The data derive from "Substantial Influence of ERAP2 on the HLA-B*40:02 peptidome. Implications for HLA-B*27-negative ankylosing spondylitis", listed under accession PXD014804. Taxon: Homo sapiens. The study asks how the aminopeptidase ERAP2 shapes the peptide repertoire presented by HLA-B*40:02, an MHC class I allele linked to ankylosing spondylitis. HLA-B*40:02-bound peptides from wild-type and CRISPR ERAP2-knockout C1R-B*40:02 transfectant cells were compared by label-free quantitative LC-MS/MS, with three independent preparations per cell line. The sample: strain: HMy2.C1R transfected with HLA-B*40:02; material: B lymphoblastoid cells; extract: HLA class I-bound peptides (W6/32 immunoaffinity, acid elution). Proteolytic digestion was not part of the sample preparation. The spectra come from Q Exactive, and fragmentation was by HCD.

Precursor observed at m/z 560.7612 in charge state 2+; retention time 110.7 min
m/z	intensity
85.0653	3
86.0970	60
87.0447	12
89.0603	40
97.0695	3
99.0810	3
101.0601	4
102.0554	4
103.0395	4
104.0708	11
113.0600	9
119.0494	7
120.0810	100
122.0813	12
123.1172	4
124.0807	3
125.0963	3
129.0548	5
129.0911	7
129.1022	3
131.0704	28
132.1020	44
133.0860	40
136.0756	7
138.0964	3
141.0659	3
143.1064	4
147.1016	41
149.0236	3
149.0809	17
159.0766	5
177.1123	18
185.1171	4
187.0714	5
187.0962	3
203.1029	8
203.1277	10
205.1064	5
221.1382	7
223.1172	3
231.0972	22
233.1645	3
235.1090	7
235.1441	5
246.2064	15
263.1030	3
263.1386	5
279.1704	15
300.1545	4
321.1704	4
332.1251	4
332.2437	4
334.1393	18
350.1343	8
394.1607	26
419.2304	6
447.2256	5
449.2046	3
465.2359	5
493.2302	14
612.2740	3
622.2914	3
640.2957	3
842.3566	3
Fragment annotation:
  132.1020 y1 +L
  279.1704 y2 +F
  231.0972 b2 +TE
  394.1607 b3 +Y
  493.2302 b4 +V
  640.2957 b5 +F
  842.3566 b7 +SD
  622.2914 b5-H2O
  203.1029 a2
  465.2359 a4
  235.1090 int. FS
  235.1441 int. YV-CO
  263.1030 int. DF
  263.1386 int. YV
  332.1251 int. FSD-H2O
  350.1343 int. FSD
  449.2046 int. VFSD
  86.0970 imm(L/I)
  102.0554 imm(E)
  120.0810 imm(F)
  136.0756 imm(Y)
Best hit: TEYVFSDFL
Assignment confidence: 99%
Molecular formula: C54H73N9O17
Intensity explained: 47%
Cleavages seen: 6 of 8
Source protein: Pannexin-1 (PANX1, Q96RD7)
Position in protein: 8-16
Precursor neutral mass: 1119.508 Da
Residues whose order the peaks leave open: T1-E2, S6-D7